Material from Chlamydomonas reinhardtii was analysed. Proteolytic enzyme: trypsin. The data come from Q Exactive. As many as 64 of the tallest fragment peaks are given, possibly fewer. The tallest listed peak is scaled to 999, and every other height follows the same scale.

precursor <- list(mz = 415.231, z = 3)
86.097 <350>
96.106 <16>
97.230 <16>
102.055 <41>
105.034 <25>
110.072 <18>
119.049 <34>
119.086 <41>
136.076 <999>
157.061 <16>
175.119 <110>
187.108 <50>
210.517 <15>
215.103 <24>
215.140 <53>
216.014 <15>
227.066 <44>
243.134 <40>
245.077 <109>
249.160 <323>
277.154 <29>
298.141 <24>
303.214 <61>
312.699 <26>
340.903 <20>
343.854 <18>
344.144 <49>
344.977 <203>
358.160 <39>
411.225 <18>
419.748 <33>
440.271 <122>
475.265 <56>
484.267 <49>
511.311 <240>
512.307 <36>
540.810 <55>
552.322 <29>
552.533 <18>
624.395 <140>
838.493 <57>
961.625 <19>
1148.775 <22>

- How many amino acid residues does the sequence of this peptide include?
  The peptide has 10 residues.

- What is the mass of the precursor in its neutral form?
  By the relation M = (m/z − 1.00728) × 3, M is 1242.671 Da.

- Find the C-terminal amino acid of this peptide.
  The residue is arginine (R).

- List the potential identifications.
  YLEDVIAHKR [99%]

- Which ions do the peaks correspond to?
  136.076,imm Y
86.097,imm L/I
249.160,a2+
511.311,y4+
624.395,y5+
440.271,y3+
175.119,y1+
245.077,internal ED
303.214,y2+
838.493,y7+
475.265,y8-H2O++
540.810,y9++
215.140,internal LE-CO
187.108,internal DV-CO
484.267,y8++
344.144,internal EDV
227.066,internal ED-H2O
102.055,imm E
243.134,internal LE
358.160,internal LED
419.748,y7++
277.154,b2+
312.699,y5++
215.103,internal DV
110.072,imm H